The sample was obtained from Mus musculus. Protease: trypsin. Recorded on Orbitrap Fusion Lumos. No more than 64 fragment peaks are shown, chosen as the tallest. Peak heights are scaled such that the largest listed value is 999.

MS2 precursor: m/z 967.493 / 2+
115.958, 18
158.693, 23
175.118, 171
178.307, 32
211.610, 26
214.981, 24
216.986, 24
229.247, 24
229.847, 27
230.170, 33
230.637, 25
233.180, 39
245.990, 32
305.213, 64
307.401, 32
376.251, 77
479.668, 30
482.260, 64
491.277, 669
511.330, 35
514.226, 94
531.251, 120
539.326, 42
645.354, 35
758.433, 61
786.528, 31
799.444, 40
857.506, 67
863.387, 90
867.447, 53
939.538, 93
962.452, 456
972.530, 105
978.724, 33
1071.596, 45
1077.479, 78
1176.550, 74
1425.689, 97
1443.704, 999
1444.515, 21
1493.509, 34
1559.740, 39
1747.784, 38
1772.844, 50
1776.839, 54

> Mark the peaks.
y1 (175.12) | tag ion (305.21) | b1 (376.25) | internal-PGLVD (482.26) | b2 (491.28) | y5-NH3 (514.23) | y5 (531.25) | b4 (645.35) | b5 (758.43) | b6 (857.51) | y9 (863.39) | y10 (962.45) | b7 (972.53) | b8 (1071.60) | y11 (1077.48) | y12 (1176.55) | y15-H2O (1425.69) | y15 (1443.70)

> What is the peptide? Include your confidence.
[+304.2071]-ADPGLVDVGTSSPGSDR
Match confidence: very strong

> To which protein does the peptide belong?
Nidogen-2 (Nid2, O88322), residues 350 to 366; it is shared, with other genes numbering 1.

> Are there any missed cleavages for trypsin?
Missed cleavages: none.

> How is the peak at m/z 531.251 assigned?
m/z 531.251 is y5: the last 5 residues (PGSDR), charge 1+.